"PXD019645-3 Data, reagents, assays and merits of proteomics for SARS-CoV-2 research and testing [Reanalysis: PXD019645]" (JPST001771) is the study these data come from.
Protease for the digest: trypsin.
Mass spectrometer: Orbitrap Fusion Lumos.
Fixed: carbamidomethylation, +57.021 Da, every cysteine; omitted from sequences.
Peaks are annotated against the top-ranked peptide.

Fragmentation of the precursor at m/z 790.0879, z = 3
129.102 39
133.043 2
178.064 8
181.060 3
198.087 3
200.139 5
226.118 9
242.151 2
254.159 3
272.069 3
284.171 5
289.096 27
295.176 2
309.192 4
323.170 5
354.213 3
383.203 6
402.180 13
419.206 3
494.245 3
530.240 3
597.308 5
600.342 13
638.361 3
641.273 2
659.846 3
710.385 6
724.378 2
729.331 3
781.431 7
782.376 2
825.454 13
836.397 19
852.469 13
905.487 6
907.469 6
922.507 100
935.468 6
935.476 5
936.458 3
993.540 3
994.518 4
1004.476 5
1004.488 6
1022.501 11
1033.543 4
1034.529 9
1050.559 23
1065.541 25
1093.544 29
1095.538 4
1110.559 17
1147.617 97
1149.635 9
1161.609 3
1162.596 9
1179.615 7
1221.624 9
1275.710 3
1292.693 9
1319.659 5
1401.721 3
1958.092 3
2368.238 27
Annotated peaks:
600.342 y6
825.454 y8 +PQ
922.507 y9 +P
993.540 y10 +A
1050.559 y11 +G
1147.617 y12 +P
1275.710 y13 +K
638.361 y13++
852.469 y18++
254.159 b2 +RP
383.203 b3 +E
836.397 b9
935.468 b10 +V
1022.501 b11 +S
1093.544 b12 +A
1221.624 b13 +K
659.846 b14++ +P
710.385 y7-H2O
905.487 y9-NH3
1033.543 y11-NH3
1004.488 b11-H2O
907.469 a10
1065.541 a12
2368.238 parent
200.139 AK internal
226.118 PQ internal
323.170 PPQ internal
354.213 AKPG internal
Call: RPEPAGGGNVSAKPGAPPQPAVSAR [very high]
PTMs: none; Elemental formula: C101H166N34O32; Precursor error: +0.5 ppm; Intensity explained: 66%; Backbone bonds with an ion: 13 of 24; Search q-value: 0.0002; Measured neutral mass: 2367.242 Da; Order not shown by the fragments: R1-P2, P4-G7, G8-N9, P18-Q19, P20-R25
Likely also present: CQLQQAAALNAQHK [z=2] - y2 284.171, b2 289.096, b3 402.180, b4 530.240, y5 597.308, b6 729.331, y7 781.431, y11 1179.615